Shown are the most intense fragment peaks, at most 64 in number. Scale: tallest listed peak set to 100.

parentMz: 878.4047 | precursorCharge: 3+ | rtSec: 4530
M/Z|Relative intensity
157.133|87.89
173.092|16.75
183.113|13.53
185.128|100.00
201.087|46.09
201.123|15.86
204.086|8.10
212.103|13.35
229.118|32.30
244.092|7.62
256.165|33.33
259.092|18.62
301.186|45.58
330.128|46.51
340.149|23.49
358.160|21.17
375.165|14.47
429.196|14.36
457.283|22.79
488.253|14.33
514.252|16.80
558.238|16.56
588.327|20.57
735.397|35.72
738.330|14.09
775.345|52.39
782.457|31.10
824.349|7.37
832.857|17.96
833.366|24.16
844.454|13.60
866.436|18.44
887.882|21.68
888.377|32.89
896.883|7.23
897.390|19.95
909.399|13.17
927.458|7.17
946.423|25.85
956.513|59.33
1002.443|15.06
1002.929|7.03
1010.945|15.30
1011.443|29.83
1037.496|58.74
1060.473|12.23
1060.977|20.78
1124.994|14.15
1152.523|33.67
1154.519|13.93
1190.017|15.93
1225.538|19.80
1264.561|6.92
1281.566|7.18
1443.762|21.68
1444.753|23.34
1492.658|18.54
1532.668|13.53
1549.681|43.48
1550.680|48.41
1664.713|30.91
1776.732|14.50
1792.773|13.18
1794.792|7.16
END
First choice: ALAEEVEVQDGPNEDGNMFMRPGK
Match confidence: high
PTMs: none; Formula: C110H173N31O40S2; Calculated mass: 2632.1898 Da; Mass error: +1.0 ppm; Cleavages seen: 18 of 23; Source protein: Cytochrome c-1 (Cyc1, D3ZFQ8); Location: 148-171; Precursor neutral mass: 2632.192 Da
Peak annotations: 157.13 a2; 173.09 int. AE-CO; 185.13 b2; 201.09 int. AE; 201.12 int. EV-CO; 212.10 int. PN; 229.12 int. EV; 244.09 int. QD; 256.17 b3; 259.09 int. EE; 301.19 y3; 330.13 int. AEE; 340.15 int. EEV-H2O; 358.16 int. EEV; 429.20 int. AEEV; 457.28 y4; 514.25 b5; 588.33 y5; 735.40 y6; 738.33 y13-NH3^2; 775.35 y14^2; 824.35 y15-NH3^2; 832.86 y15^2; 833.37 y15^2 M+1; 866.44 y7; 887.88 y16-H2O^2; 888.38 y16-NH3^2; 896.88 y16^2; 946.42 y17^2; 1002.44 y18-NH3^2; 1010.95 y18^2; 1011.44 y18^2 M+1; 1037.50 y9; 1060.47 y19^2; 1060.98 y19^2 M+1; 1124.99 y20^2; 1152.52 y10; 1281.57 y11; 1492.66 y13; 1532.67 y14-NH3; 1549.68 y14; 1550.68 y14 M+1; 1664.71 y15; 1792.77 y16

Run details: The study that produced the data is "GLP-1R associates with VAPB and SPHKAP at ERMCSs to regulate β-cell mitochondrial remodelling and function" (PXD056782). The specimen is from Rattus norvegicus. Recorded for this sample: material: beta cell line (insulinoma cells); extract: anti-FLAG co-immunoprecipitate, on-bead tryptic digest. Digestion was done with trypsin. Instrument: Q Exactive; fragmentation: HCD.